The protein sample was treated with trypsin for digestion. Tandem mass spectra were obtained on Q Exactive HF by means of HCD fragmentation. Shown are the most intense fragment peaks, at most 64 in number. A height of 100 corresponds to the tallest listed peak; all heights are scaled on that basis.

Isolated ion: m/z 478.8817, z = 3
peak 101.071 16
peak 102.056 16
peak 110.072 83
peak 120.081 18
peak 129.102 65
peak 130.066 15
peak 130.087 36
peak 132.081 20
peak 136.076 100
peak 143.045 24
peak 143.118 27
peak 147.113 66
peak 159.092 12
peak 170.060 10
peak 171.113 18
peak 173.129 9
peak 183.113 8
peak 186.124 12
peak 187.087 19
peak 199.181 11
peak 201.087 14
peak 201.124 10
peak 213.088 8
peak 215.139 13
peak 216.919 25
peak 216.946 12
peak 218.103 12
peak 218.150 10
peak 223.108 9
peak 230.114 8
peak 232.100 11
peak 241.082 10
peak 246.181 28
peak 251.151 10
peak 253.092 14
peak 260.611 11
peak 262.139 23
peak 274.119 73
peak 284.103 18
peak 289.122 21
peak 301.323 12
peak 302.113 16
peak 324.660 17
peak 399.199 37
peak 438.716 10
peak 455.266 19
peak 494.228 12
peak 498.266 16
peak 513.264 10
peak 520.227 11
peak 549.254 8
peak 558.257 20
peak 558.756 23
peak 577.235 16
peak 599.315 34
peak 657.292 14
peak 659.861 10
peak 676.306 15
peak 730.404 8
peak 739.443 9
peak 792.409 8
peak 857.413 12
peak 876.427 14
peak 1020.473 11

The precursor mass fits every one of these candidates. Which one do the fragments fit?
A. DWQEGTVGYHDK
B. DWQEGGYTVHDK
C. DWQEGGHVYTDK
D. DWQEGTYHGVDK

Answer: B (DWQEGGYTVHDK). A count of matched b and y ions gives 6 for A, 8 for B, 5 for C and 5 for D.

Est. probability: 99%
Matched peaks: 136.08 (Y immonium) | 110.07 (H immonium) | 274.12 (a2) | 147.11 (y1) | 129.10 (y1-H2O) | 399.20 (y3) | 130.09 (y1-NH3) | 599.32 (y5) | 558.76 (y10-NH3++) | 262.14 (y2) | 558.26 (y10-H2O++) | 284.10 (b2-H2O) | 302.11 (b2) | 498.27 (y4) | 101.07 (Q immonium) | 102.06 (E immonium) | 253.09 (internal HD) | 876.43 (y8) | 494.23 (y9-H2O++) | 159.09 (W immonium) | 438.72 (y8++) | 201.12 (internal TV) | 173.13 (internal TV-CO) | 183.11 (internal TV-H2O)